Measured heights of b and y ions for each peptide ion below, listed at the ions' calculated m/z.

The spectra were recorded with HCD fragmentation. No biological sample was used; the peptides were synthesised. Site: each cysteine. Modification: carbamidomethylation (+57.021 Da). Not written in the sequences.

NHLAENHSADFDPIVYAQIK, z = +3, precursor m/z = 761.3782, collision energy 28
147.113 30 "y1"
252.109 85 "b2"
260.197 17 "y2"
365.193 41 "b3"
388.255 7 "y3"
408.691 23 "b7++"
452.207 38 "b8++"
459.293 14 "y4"
466.284 42 "y8++"
487.726 12 "b9++"
545.239 52 "b10++"
565.273 8 "b5"
618.773 11 "b11++"
622.356 33 "y5"
676.287 100 "b12++"
679.316 20 "b6"
721.424 40 "y6"
724.813 25 "b13++"
781.355 14 "b14++"
830.889 14 "b15++"
834.508 11 "y7"
859.431 13 "y15++"
931.561 89 "y8"
959.471 40 "y17++"
1016.013 51 "y18++"
1046.588 20 "y9"
1351.566 15 "b12"
1379.721 15 "y12"

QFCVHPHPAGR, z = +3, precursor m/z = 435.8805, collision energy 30
175.119 9 "y1"
200.619 22 "y4++"
232.140 4 "y2"
269.148 10 "y5++"
276.134 4 "b2"
303.178 10 "y3"
317.675 24 "y6++"
386.204 16 "y7++"
400.230 100 "y4"
435.738 12 "y8++"
515.754 18 "y9++"
537.289 17 "y5"
589.288 7 "y10++"
634.342 59 "y6"
771.401 5 "y7"

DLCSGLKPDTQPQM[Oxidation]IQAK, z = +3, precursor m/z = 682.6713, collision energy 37
147.113 32 "y1"
218.150 30 "y2"
229.118 51 "b2"
346.208 24 "y3"
389.149 22 "b3"
416.223 34 "y7++"
459.293 20 "y4"
533.202 16 "b5"
606.328 26 "y5"
636.816 5 "y11++"
646.286 10 "b6"
700.864 9 "y12++"
734.387 14 "y6"
831.439 100 "y7"
909.448 4 "y16++"
986.461 7 "b9"
1087.509 8 "b10"
1272.625 26 "y11"

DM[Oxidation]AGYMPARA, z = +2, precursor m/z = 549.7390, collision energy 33
246.156 4 "y2"
263.070 100 "b2"
317.193 3 "y3"
334.107 19 "b3"
391.128 18 "b4"
414.246 89 "y4"
545.286 56 "y5"
554.192 5 "b5"
708.350 31 "y6"
765.371 94 "y7"
836.408 99 "y8"

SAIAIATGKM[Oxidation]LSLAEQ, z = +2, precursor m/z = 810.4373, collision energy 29
147.076 100 "y1"
159.076 7 "b2"
272.160 64 "b3"
276.119 37 "y2"
343.198 100 "b4"
347.156 28 "y3"
456.282 31 "b5"
460.240 12 "y4"
480.763 9 "b10++"
527.319 17 "b6"
537.305 3 "b11++"
547.272 15 "y5"
547.282 15 "y10++"
580.821 16 "b12++"
628.366 18 "b7"
660.356 6 "y6"
672.881 3 "b14++"
731.403 4 "y14++"
813.483 3 "b9"
935.487 4 "y8"
960.518 12 "b10"
992.508 20 "y9"
1093.556 25 "y10"
1160.634 23 "b12"
1164.593 44 "y11"
1273.718 14 "b13"
1277.677 15 "y12"
1344.755 18 "b14"
1348.714 10 "y13"
1473.798 13 "b15"

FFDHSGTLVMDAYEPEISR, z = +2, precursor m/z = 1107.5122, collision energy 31
175.119 20 "y1"
262.151 13 "y2"
295.144 3 "b2"
375.235 17 "y3"
410.171 3 "b3"
547.230 28 "b4"
601.330 100 "y5"
634.262 30 "b5"
691.283 10 "b6"
730.373 18 "y6"
792.331 19 "b7"
893.436 17 "y7"
902.930 21 "y16++"
905.415 22 "b8"
960.444 10 "y17++"
964.473 66 "y8"
1004.484 27 "b9"
1079.500 36 "y9"
1135.524 7 "b10"
1210.541 61 "y10"
1250.551 13 "b11"
1309.609 48 "y11"
1321.588 6 "b12"
1422.693 28 "y12"
1484.651 3 "b13"
1523.741 16 "y13"
1580.762 38 "y14"
1667.795 40 "y15"

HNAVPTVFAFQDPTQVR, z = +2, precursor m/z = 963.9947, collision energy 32
175.119 6 "y1"
252.109 53 "b2"
323.146 67 "b3"
422.215 100 "b4"
600.346 85 "y5"
715.373 2 "y6"
719.383 5 "b7"
843.432 3 "y7"
937.489 2 "b9"
990.500 8 "y8"
1061.537 10 "y9"
1208.606 17 "y10"
1327.643 5 "b12"
1408.722 3 "y12"
1505.775 88 "y13"
1604.843 2 "y14"
1675.880 5 "y15"

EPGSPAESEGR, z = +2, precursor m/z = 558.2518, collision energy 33
175.119 1 "y1"
227.103 1 "b2"
232.140 7 "y2"
284.124 1 "b3"
361.183 3 "y3"
371.156 1 "b4"
373.177 41 "y7++"
416.693 3 "y8++"
448.215 16 "y4"
493.731 6 "y10++"
539.246 1 "b6"
577.258 22 "y5"
648.295 14 "y6"
745.348 100 "y7"
832.380 3 "y8"
889.401 12 "y9"
986.454 1 "y10"

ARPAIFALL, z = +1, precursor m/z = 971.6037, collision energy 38
228.146 100 "b2"
245.186 20 "y2"
396.235 33 "b4"
509.319 23 "b5"
656.388 25 "b6"
727.425 35 "b7"
744.465 17 "y7"
840.509 18 "b8"
900.567 10 "y8"

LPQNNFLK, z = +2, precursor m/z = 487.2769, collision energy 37
147.113 76 "y1"
211.144 11 "b2"
260.197 32 "y2"
339.203 1 "b3"
382.208 1 "y6++"
407.265 17 "y3"
430.735 100 "y7++"
453.246 3 "b4"
521.308 16 "y4"
567.289 9 "b5"
635.351 52 "y5"
714.357 8 "b6"
763.410 49 "y6"
860.462 26 "y7"

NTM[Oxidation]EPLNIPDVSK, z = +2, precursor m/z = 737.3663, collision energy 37
147.113 7 "y1"
216.098 11 "b2"
234.145 23 "y2"
333.213 18 "y3"
363.133 11 "b3"
448.240 6 "y4"
491.782 4 "y9++"
492.176 4 "b4"
545.293 100 "y5"
589.229 1 "b5"
658.377 10 "y6"
702.313 1 "b6"
772.420 9 "y7"
816.356 1 "b7"
885.504 4 "y8"
929.440 1 "b8"
982.557 21 "y9"
1111.599 2 "y10"
1258.635 1 "y11"

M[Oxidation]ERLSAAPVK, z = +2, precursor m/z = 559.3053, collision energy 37
147.113 48 "y1"
246.181 9 "y2"
277.085 1 "b2"
317.155 2 "b5++"
343.234 28 "y3"
352.673 8 "b6++"
388.192 9 "b7++"
414.271 4 "y4"
421.266 1 "y8++"
433.186 2 "b3"
436.718 2 "b8++"
485.308 1 "y5"
485.788 1 "y9++"
546.270 1 "b4"
572.340 3 "y6"
633.302 4 "b5"
685.424 2 "y7"
704.340 24 "b6"
775.377 100 "b7"
841.525 1 "y8"
872.429 1 "b8"
971.498 8 "b9"